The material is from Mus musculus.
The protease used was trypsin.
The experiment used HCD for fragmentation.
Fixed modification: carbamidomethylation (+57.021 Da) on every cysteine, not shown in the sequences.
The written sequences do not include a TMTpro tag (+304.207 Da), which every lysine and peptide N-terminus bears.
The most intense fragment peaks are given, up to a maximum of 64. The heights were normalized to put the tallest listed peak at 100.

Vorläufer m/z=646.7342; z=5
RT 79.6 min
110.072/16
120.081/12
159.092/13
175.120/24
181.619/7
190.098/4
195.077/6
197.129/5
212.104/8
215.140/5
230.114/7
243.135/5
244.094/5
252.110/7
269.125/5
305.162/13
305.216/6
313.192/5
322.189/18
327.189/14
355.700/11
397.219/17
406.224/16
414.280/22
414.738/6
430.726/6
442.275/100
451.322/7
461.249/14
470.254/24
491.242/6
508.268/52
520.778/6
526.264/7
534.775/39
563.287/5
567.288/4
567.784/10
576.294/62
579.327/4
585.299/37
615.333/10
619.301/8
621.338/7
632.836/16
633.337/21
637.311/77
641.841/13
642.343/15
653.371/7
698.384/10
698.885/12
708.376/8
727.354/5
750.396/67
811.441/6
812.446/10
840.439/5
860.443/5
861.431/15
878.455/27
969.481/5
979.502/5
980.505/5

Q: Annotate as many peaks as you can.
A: 175.120 y1; 322.189 y2; 508.268 y3; 637.311 y4; 750.396 y5; 878.455 y6; 979.502 y7; 442.275 b1; 653.371 b3; 327.189 b3++; 355.700 b4++; 811.441 b5; 406.224 b5++; 470.254 b6++; 534.775 b7++; 585.299 b8++; 641.841 b9++; 698.384 b10++; 305.162 y2-NH3; 491.242 y3-NH3; 619.301 y4-H2O; 860.443 y6-H2O; 861.431 y6-NH3; 430.726 y6-H2O++; 397.219 b5-H2O++; 461.249 b6-H2O++; 526.264 b7-NH3++; 576.294 b8-H2O++; 632.836 b9-H2O++; 414.280 a1; 197.129 TI-H2O internal; 212.104 PN internal; 215.140 TI internal; 230.114 TQ internal; 243.135 IE internal; 244.094 NE internal; 252.110 NH internal; 269.125 PNG internal; 110.072 Imm-H; 120.081 Imm-F; 159.092 Imm-W; 305.216 intact tag; 633.337 b9-H2O++ 13C; 642.343 b9++ 13C; 698.885 b10++ 13C; 980.505 y7 13C

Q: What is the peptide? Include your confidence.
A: {"HPNGTQETILLNHTFNETQIEWFR": "99%"}

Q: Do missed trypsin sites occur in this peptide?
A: No.

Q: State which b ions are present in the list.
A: b1, b3, b4, b5, b6, b7, b8, b9 and b10.

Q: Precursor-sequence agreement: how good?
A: A theoretical m/z of 646.7328 puts the error at +2.1 ppm.